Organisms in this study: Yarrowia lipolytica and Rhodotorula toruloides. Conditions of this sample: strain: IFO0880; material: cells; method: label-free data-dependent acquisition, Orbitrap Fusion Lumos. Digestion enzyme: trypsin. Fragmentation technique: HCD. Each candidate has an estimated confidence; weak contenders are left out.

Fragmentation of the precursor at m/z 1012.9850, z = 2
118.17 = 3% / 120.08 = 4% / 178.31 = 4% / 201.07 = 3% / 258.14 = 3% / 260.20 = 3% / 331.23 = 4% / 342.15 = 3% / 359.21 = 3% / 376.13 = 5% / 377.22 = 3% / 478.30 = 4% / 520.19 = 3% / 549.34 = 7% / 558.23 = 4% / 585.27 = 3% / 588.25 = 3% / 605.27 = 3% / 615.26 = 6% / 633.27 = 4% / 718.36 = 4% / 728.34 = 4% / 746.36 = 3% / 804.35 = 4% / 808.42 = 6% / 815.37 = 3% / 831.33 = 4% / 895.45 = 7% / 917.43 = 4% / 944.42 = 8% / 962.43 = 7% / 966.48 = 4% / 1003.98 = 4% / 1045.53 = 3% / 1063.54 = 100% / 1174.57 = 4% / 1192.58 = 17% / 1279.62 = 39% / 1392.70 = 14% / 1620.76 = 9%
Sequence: LGSFC(+125.05)LSEPASGSDAFALK
Certainty: 99%
PTMs: N-ethylmaleimide on C5
Molecular formula: C90H137N21O30S
Precursor error: -0.3 ppm
Bonds covered: 13 of 18
Precursor neutral mass: 2023.955 Da
Order not fixed by the main ion series: L1-S3, G12-D14, L18-K19
Fragment annotation:
1063.54: y11
1279.62: y13
1192.58: y12
1392.70: y14
1620.76: y15
944.42: b8-H2O
895.45: y9
549.34: y5
962.43: b8
808.42: y8
615.26: b5-H2O
376.13: FC(+125.05) internal
1174.57: y12-H2O
331.23: y3
120.08: F immonium
728.34: b6-H2O
1003.98: prec-H2O²⁺
966.48: y10
718.36: a6
633.27: b5
478.30: y4
342.15: C(+125.05)L internal
258.14: b3
260.20: y2
746.36: b6
605.27: a5
1045.53: y11-H2O
815.37: b7-H2O
520.19: GSFC(+125.05) internal